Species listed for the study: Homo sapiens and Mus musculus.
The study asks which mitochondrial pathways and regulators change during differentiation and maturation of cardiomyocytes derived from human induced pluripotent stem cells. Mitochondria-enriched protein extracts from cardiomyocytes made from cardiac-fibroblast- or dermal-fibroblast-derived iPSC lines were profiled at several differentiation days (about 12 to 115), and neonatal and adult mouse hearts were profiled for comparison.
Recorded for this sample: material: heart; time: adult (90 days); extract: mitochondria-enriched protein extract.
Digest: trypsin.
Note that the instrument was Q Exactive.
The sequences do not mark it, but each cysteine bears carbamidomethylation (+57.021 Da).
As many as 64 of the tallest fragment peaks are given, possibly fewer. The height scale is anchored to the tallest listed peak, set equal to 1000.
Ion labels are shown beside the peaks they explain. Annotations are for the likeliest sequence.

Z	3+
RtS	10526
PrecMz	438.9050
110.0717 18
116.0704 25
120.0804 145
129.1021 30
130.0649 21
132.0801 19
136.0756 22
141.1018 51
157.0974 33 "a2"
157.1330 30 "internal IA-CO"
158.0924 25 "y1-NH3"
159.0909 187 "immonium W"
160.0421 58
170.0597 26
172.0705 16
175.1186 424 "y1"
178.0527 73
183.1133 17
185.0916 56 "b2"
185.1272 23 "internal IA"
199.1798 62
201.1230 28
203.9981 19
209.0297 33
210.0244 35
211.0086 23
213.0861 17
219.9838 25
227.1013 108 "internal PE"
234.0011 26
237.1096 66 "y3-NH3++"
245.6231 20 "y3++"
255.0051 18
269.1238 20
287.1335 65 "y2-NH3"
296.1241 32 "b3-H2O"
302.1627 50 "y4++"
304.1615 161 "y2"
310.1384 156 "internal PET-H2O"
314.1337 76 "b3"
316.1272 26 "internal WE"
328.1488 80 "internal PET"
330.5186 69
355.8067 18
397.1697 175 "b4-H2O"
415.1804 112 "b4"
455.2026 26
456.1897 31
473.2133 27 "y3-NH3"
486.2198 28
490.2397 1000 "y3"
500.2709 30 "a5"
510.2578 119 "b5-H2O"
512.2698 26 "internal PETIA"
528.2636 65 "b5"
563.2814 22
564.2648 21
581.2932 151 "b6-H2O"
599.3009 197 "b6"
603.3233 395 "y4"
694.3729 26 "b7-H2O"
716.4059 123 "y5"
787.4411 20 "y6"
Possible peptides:
1) SPETIALIWER - firm
Formula: C60H95N15O18; Monoisotopic mass: 1313.6980 Da; Precursor mass error: -3.6 ppm; From protein: Acetyl-coenzyme A synthetase 2-like, mitochondrial (Acss1, Q99NB1); Protein positions: 115-125; Precursor neutral mass: 1313.693 Da; Order taken from the database: S1-P2